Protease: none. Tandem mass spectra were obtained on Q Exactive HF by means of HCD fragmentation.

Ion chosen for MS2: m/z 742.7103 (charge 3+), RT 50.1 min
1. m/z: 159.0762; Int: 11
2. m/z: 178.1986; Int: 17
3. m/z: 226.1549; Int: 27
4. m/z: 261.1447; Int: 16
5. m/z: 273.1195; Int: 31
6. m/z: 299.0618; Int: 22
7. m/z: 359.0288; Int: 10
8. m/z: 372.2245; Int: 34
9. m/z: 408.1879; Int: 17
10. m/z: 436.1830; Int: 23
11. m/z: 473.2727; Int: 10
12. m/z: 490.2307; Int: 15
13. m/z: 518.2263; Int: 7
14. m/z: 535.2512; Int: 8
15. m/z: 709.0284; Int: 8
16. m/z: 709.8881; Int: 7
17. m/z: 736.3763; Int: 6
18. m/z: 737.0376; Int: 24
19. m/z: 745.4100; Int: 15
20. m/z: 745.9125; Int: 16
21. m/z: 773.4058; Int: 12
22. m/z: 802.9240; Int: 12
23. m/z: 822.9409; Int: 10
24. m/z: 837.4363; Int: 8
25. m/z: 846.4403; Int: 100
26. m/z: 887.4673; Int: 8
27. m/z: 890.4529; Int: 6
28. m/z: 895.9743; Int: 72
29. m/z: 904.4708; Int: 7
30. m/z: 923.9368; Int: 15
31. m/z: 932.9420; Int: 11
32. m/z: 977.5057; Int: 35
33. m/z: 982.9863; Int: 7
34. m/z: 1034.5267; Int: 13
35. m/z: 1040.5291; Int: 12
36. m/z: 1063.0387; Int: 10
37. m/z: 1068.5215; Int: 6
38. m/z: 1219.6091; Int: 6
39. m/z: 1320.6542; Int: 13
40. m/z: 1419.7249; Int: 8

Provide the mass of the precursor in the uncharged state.
By the relation M = (m/z − 1.00728) × 3, M is 2225.109 Da.

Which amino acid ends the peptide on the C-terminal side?
Q, glutamine.

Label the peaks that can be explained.
846.4403 is y(15)²⁺, 895.9743 is y(16)²⁺, 977.5057 is y(17)²⁺, 372.2245 is y(3), 273.1195 is b(3), 226.1549 is int PK, 737.0376 is precursor-NH3³⁺, 436.1830 is b(4), 408.1879 is a(4), 745.9125 is y(13)²⁺ isotope, 745.4100 is y(13)²⁺, 1034.5267 is y(18)²⁺, 802.9240 is y(14)²⁺, 1040.5291 is b(19)²⁺, 159.0762 is b(2), 1063.0387 is y(19)²⁺, 473.2727 is y(4), 709.0284 is y(19)³⁺, 837.4363 is y(15)-H2O²⁺, 535.2512 is b(5), 887.4673 is y(16)-NH3²⁺, 518.2263 is b(5)-NH3, 709.8881 is y(12)²⁺

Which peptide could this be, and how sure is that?
TGNYVSDAFNRAKETVTPKQ
Conf.: firm, 99%